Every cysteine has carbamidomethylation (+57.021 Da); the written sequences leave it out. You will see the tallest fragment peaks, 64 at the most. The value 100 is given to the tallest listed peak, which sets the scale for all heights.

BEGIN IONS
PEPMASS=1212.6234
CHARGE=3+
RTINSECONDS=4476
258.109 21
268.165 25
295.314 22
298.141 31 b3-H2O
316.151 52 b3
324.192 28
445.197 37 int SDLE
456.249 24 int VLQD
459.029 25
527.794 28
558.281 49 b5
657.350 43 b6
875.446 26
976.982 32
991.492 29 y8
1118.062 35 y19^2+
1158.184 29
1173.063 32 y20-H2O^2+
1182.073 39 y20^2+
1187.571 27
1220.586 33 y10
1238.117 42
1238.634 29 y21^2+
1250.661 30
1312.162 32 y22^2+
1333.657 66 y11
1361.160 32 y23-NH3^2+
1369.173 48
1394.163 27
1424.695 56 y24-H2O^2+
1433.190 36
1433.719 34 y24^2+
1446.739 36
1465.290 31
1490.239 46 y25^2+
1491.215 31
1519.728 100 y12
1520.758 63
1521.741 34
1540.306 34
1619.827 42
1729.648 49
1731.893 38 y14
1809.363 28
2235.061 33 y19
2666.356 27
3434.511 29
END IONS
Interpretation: LSDLEVLQDFLQSATN(deam)ELVWLNDKEETEVTR, 75%
Measured neutral mass: 3634.848 Da

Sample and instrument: The sample was digested using trypsin. Source instrument: Q Exactive HF.